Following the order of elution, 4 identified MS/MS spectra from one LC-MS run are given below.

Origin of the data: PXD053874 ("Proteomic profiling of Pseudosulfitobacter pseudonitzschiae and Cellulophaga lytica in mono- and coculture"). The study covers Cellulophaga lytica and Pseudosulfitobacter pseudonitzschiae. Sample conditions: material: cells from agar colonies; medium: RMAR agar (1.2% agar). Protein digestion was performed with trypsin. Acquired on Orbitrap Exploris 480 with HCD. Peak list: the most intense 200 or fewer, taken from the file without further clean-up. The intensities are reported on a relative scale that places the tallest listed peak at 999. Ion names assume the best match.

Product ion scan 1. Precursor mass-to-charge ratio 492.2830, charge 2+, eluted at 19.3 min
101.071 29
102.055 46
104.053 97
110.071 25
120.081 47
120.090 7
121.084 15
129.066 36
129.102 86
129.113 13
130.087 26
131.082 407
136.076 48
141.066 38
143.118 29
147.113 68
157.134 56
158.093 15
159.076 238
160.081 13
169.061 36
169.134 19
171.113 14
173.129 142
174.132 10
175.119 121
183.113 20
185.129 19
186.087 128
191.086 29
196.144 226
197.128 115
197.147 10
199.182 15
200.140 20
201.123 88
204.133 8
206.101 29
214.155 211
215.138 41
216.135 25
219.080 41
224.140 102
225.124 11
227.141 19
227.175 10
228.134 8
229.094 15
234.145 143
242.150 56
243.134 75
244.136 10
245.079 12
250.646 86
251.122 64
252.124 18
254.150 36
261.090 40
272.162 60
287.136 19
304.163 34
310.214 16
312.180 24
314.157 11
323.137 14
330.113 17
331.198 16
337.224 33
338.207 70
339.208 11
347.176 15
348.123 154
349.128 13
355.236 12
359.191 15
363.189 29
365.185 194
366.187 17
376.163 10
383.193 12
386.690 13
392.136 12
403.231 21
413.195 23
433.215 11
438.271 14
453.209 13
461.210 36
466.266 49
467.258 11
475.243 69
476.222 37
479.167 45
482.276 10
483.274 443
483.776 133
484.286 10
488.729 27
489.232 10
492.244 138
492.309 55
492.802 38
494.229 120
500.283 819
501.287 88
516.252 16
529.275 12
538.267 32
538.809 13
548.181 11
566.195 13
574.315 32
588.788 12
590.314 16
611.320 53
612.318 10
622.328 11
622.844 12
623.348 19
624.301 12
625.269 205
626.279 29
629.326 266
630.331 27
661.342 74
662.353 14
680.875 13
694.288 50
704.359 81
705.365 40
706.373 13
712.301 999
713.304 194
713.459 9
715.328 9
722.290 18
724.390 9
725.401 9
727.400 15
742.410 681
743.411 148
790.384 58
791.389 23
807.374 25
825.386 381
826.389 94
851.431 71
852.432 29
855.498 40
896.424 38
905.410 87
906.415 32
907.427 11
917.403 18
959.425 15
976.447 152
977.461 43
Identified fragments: 101.071 a1, 102.055 imm E, 129.113 imm R, 158.093 y1-17, 175.119 y1, 214.155 a2, 224.140 b2-18, 225.124 b2-17, 242.150 b2, 250.646 y4(2+), 287.136 y2-17, 304.163 y2, 337.224 b3-18, 338.207 b3-17, 339.208 b3-17 13C, 355.236 b3, 403.231 y3, 466.266 b4-18, 482.276 y4-18, 483.274 precursor-18(2+), 483.776 precursor-18(2+) 13C, 500.283 y4, 501.287 y4 13C, 611.320 y5-18, 612.318 y5-18 13C, 629.326 y5, 630.331 y5 13C, 742.410 y6, 743.411 y6 13C, 855.498 y7
Match: QILEPVER, 99%
Bond coverage: 7 of 7; Protein match: Amidophosphoribosyltransferase (Celly_1248, F0RGP7); Residues: 310-317; Organism: Cellulophaga lytica; Order not shown by the fragments: none
Probable co-eluting peptide: SAISMEMSK (2+, m/z 492.23): 147.113 y1, 159.076 b2, 234.145 y2, 272.162 b3, 359.191 b4, 365.185 y3, 494.229 y4, 625.269 y5, 712.301 y6, 825.386 y7, 896.424 y8

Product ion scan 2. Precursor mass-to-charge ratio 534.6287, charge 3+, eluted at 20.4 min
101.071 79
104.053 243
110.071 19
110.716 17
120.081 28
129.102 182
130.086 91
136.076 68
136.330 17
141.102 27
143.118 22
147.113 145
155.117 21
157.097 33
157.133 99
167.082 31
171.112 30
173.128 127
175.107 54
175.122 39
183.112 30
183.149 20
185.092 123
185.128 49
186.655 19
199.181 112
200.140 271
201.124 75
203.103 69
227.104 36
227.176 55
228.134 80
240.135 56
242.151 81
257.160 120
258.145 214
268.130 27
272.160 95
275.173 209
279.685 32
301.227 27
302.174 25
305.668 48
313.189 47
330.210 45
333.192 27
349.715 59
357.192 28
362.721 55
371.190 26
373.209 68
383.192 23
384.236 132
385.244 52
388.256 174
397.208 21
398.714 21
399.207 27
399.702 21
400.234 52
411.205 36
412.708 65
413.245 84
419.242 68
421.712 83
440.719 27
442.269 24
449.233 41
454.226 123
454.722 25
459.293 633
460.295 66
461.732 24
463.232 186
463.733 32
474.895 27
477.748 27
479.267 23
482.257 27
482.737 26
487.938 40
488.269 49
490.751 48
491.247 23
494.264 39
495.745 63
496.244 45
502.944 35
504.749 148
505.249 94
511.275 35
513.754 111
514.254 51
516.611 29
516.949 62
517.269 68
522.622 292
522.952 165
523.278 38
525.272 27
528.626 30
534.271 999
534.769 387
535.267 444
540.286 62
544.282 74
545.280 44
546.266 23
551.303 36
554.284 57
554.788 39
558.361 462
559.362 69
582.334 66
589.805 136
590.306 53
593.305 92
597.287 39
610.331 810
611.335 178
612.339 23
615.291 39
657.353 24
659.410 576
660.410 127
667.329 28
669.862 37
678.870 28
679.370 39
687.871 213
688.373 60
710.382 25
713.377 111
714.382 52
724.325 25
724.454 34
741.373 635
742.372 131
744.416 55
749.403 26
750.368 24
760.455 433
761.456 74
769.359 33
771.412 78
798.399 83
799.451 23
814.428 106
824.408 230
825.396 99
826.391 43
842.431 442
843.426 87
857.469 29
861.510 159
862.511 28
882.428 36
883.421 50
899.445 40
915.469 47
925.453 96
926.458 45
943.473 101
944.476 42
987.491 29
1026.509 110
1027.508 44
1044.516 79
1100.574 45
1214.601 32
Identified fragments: 101.071 imm Q, 104.053 imm M, 129.102 y1-18, 130.086 y1-17, 143.118 internal VA-28, 147.113 y1, 157.133 internal AI-28, 171.112 internal VA, 173.128 internal TV-28, 175.107 internal TT-28, 183.112 internal TV-18, 185.092 internal TT-18, 185.128 internal AI, 200.140 a2, 201.124 internal TV, 203.103 internal TT, 227.104 internal PE, 228.134 b2, 242.151 internal IQ, 257.160 y2-18, 258.145 y2-17, 272.160 internal TVA, 275.173 y2, 279.685 y5(2+), 302.174 internal TTV, 305.668 b5(2+), 313.189 internal AIQ, 330.210 y6(2+), 371.190 b6(2+), 373.209 internal TTVA, 384.236 b3, 385.244 internal TVAI, 388.256 y3, 412.708 b7-18(2+), 421.712 b7(2+), 442.269 y4-17, 459.293 y4, 460.295 y4 13C, 463.232 b8-18(2+), 463.733 b8-18(2+) 13C, 488.269 y9-17(2+), 513.754 b9-18(2+), 514.254 b9-18(2+) 13C, 528.626 precursor-18(3+), 558.361 y5, 559.362 y5 13C, 582.334 a5, 593.305 b5-17, 610.331 b5, 611.335 b5 13C, 612.339 b5 13C2, 659.410 y6, 660.410 y6 13C, 678.870 y12-18(2+), 679.370 y12-17(2+), 687.871 y12(2+), 688.373 y12(2+) 13C, 713.377 a6, 714.382 a6 13C, 741.373 b6, 742.372 b6 13C, 744.416 y13(2+), 760.455 y7, 761.456 y7 13C, 814.428 a7, 824.408 b7-18, 825.396 b7-17, 842.431 b7, 861.510 y8, 862.511 y8 13C, 915.469 a8, 925.453 b8-18, 926.458 b8-18 13C, 943.473 b8, 944.476 b8 13C, 1026.509 b9-18, 1027.508 b9-18 13C, 1044.516 b9, 1214.601 b11
Match: NIRPEMTTTVAIQK, 99%
Bond coverage: 12 of 13; Protein match: Two component regulator three Y domain-containing protein (Celly_0238, F0RH35); Residues: 937-950; Organism: Cellulophaga lytica; Order not shown by the fragments: P4-E5

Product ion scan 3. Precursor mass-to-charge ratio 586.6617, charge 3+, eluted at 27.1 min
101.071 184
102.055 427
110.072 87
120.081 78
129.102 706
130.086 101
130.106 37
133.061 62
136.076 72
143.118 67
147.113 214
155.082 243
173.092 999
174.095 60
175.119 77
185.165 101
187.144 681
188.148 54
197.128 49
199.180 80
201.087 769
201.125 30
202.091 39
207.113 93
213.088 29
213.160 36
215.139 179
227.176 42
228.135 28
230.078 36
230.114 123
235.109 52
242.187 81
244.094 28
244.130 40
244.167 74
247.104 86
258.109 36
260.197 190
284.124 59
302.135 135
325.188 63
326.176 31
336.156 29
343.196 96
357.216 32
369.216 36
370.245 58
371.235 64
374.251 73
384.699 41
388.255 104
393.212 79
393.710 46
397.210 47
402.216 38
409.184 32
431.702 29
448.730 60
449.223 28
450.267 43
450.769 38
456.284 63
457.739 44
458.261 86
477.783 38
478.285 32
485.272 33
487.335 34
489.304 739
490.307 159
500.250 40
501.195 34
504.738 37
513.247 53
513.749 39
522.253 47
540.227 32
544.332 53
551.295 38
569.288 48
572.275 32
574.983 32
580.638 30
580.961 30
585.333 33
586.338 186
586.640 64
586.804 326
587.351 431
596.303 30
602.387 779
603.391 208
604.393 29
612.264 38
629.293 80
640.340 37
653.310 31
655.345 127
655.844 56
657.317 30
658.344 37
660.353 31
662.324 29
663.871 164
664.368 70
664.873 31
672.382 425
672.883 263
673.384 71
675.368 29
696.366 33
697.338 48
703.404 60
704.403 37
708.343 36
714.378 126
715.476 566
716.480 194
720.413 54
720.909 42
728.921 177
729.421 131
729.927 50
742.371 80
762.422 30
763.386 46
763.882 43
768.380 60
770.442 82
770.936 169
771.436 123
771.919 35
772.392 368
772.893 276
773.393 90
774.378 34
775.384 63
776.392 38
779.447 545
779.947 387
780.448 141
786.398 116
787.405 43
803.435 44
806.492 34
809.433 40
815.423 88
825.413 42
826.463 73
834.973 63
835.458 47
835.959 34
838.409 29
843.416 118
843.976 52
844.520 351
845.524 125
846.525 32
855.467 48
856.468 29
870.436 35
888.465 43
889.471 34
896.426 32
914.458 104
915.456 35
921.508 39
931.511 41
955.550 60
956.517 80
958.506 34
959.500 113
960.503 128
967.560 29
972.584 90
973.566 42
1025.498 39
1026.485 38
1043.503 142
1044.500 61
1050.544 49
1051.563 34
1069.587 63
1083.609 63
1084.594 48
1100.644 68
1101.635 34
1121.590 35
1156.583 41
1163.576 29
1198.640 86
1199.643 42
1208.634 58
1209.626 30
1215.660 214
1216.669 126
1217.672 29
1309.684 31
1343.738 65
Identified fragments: 101.071 imm Q, 102.055 imm E, 129.102 y1-18, 130.086 y1-17, 130.106 y1-18 13C, 147.113 y1, 173.092 a2, 174.095 a2 13C, 187.144 internal TL-28, 188.148 internal TL-28 13C, 197.128 internal TL-18, 199.180 internal LI-28, 201.087 b2, 202.091 b2 13C, 215.139 internal TL, 227.176 internal LI, 230.114 internal TQ, 242.187 y2-18, 244.094 internal DQ, 244.130 internal KD, 258.109 internal QE, 260.197 y2, 284.124 b3-18, 302.135 b3, 325.188 internal ITQ-18, 343.196 internal ITQ, 357.216 internal LKD, 370.245 y3-18, 371.235 y3-17, 384.699 b7-18(2+), 388.255 y3, 397.210 b4-18, 448.730 b8-18(2+), 449.223 b8-17(2+), 456.284 internal LITQ, 457.739 b8(2+), 458.261 internal TLKD, 477.783 y8-18(2+), 478.285 y8-18(2+) 13C, 485.272 internal LKDQ, 489.304 y4, 490.307 y4 13C, 500.250 internal KDQQ, 501.195 internal DQQE, 513.247 b9-18(2+), 513.749 b9-18(2+) 13C, 522.253 b9(2+), 602.387 y5, 603.391 y5 13C, 604.393 y5 13C2, 658.344 b6, 663.871 y11-17(2+), 664.368 y11-17(2+) 13C, 664.873 y11-17(2+) 13C2, 672.382 y11(2+), 672.883 y11(2+) 13C, 673.384 y11(2+) 13C2, 715.476 y6, 716.480 y6 13C, 720.413 y12-17(2+), 720.909 y12-17(2+) 13C, 728.921 y12(2+), 729.421 y12(2+) 13C, 729.927 y12(2+) 13C2, 768.380 b7-18, 770.442 y13-18(2+), 770.936 y13-17(2+), 771.436 y13-17(2+) 13C, 779.447 y13(2+), 779.947 y13(2+) 13C, 780.448 y13(2+) 13C2, 786.398 b7, 787.405 b7 13C, 834.973 y14-18(2+), 835.458 y14-17(2+), 835.959 y14-17(2+) 13C, 843.976 y14(2+), 844.520 y7, 845.524 y7 13C, 846.525 y7 13C2, 914.458 b8, 915.456 b8 13C, 955.550 y8-17, 972.584 y8, 1025.498 b9-18, 1026.485 b9-17, 1043.503 b9, 1044.500 b9 13C, 1083.609 y9-17, 1100.644 y9, 1156.583 b10, 1198.640 y10-17, 1199.643 y10-17 13C, 1215.660 y10, 1216.669 y10 13C, 1217.672 y10 13C2
Match: AETLKDQQELITQLK, 99%
Bond coverage: 14 of 14; Protein match: Saccharopine dehydrogenase [NAD(+), L-lysine-forming] (Celly_2261, F0RFV6); Residues: 157-171; Organism: Cellulophaga lytica; Order not shown by the fragments: none

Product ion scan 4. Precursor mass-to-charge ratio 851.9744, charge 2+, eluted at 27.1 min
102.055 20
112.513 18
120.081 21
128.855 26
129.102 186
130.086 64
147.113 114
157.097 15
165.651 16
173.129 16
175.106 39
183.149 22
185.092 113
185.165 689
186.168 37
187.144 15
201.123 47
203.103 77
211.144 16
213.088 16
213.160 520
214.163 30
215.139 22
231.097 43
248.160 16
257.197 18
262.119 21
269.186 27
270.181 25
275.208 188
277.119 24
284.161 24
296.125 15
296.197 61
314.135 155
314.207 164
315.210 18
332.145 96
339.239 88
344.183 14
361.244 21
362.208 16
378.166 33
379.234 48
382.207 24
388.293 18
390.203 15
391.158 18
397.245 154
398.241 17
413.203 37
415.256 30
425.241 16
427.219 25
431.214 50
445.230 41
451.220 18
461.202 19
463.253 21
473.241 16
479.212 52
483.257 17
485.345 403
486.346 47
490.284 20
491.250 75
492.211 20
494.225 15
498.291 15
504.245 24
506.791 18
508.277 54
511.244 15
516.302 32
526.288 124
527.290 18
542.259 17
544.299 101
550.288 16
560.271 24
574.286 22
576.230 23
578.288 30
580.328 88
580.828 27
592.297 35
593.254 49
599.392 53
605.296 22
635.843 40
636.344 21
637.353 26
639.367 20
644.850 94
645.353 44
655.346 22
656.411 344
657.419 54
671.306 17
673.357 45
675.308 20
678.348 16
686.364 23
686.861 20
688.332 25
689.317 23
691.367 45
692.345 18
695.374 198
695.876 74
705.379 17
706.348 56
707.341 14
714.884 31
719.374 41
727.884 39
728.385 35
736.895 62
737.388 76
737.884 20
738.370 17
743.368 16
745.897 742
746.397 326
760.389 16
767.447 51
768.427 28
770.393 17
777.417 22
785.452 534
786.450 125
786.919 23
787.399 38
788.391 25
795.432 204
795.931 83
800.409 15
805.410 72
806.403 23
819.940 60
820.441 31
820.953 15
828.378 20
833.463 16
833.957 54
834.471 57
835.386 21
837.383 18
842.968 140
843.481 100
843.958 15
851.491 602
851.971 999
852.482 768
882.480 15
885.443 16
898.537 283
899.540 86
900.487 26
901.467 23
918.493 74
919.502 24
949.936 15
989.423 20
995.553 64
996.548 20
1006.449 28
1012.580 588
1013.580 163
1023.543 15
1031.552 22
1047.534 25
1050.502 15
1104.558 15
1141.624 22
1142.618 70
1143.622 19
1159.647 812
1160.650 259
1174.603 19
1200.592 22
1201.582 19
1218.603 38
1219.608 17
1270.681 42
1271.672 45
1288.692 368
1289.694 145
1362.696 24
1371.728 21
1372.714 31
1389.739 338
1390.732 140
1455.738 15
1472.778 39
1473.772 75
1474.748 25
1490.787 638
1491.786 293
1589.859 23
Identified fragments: 102.055 imm E, 120.081 imm F, 129.102 y1-18, 130.086 y1-17, 147.113 y1, 173.129 internal VT-28, 175.106 internal TT-28, 183.149 internal PI-28, 185.092 internal TT-18, 185.165 a2, 186.168 a2 13C, 201.123 internal VT, 203.103 internal TT, 211.144 internal PI, 213.088 internal TE-18, 213.160 b2, 214.163 b2 13C, 231.097 internal TE, 257.197 y2-18, 262.119 internal FN, 275.208 y2, 277.119 internal EF, 296.197 b3-18, 314.135 internal TTE-18, 314.207 b3, 315.210 b3 13C, 332.145 internal TTE, 339.239 internal PIK, 378.166 internal TEF, 382.207 internal GNPI, 388.293 y3, 391.158 internal EFN, 397.245 b4-18, 415.256 b4, 431.214 internal VTTE, 479.212 internal TTEF, 485.345 y4, 486.346 y4 13C, 492.211 internal TEFN, 504.245 internal EFNI, 506.791 y9(2+), 516.302 a5, 526.288 b5-18, 527.290 b5-18 13C, 544.299 b5, 580.328 y10(2+), 580.828 y10(2+) 13C, 599.392 y5, 635.843 y11-18(2+), 636.344 y11-18(2+) 13C, 644.850 y11(2+), 645.353 y11(2+) 13C, 656.411 y6, 657.419 y6 13C, 673.357 b6-18, 686.364 y12-18(2+), 686.861 y12-18(2+) 13C, 691.367 b6, 695.374 y12(2+), 695.876 y12(2+) 13C, 736.895 y13-18(2+), 737.388 y13-17(2+), 737.884 y13-17(2+) 13C, 745.897 y13(2+), 746.397 y13(2+) 13C, 767.447 y7-18, 768.427 y7-17, 777.417 a7, 785.452 y7, 786.450 y7 13C, 786.919 y14-17(2+), 787.399 b7-18, 788.391 b7-17, 795.432 y14(2+), 795.931 y14(2+) 13C, 805.410 b7, 842.968 precursor-18(2+), 851.971 precursor(2+), 898.537 y8, 899.540 y8 13C, 900.487 b8-18, 901.467 b8-17, 918.493 b8, 919.502 b8 13C, 995.553 y9-17, 996.548 y9-17 13C, 1012.580 y9, 1013.580 y9 13C, 1047.534 b9, 1104.558 b10, 1142.618 y10-17, 1143.622 y10-17 13C, 1159.647 y10, 1160.650 y10 13C, 1200.592 b11-18, 1218.603 b11, 1219.608 b11 13C, 1270.681 y11-18, 1271.672 y11-17, 1288.692 y11, 1289.694 y11 13C, 1371.728 y12-18, 1372.714 y12-17, 1389.739 y12, 1390.732 y12 13C, 1472.778 y13-18, 1473.772 y13-17, 1490.787 y13, 1491.786 y13 13C, 1589.859 y14
Match: IVTTEFNIEGNPIKK, 99%
Bond coverage: 14 of 14; Protein match: Pyridoxine 5'-phosphate synthase (pdxJ, F0RD62); Residues: 62-76; Organism: Cellulophaga lytica; Order not shown by the fragments: none